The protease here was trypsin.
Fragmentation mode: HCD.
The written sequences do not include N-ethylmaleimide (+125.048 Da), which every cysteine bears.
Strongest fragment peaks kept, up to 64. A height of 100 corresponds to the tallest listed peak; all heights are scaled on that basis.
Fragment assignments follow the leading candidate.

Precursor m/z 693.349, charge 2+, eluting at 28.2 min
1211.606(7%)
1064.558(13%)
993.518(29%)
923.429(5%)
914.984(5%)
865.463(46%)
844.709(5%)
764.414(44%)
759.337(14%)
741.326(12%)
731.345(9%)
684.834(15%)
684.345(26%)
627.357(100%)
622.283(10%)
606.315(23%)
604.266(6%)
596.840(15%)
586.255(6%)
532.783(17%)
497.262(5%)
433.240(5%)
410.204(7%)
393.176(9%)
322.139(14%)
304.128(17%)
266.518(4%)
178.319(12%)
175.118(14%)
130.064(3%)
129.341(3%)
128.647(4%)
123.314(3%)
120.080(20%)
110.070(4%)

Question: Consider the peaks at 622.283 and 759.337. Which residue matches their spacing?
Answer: With a residue mass of 137.059, histidine (H) matches the gap of 137.054.

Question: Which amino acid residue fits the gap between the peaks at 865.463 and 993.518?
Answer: gap=128.055; residue=glutamine (Q); residue mass=128.059

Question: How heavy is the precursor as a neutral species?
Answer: 1384.683 Da, where the mass equals 2 times (m/z − 1.00728).

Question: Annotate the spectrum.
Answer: 110.070 [imm. H] | 120.080 [imm. F] | 175.118 [y1] | 304.128 [b3-18] | 322.139 [b3] | 393.176 [b4] | 433.240 [y7^2] | 497.262 [y8^2] | 532.783 [y9^2] | 604.266 [b6-18] | 606.315 [y10^2] | 622.283 [b6] | 627.357 [y5] | 684.345 [parent-18^2] | 684.834 [parent-17^2] | 731.345 [a7] | 741.326 [b7-18] | 759.337 [b7] | 764.414 [y6] | 865.463 [y7] | 993.518 [y8] | 1064.558 [y9]

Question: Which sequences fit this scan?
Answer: {"SSFAQTHPNLQR": "firm, 99%"}

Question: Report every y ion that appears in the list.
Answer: y1, y5, y6, y7, y8, y9 and y10.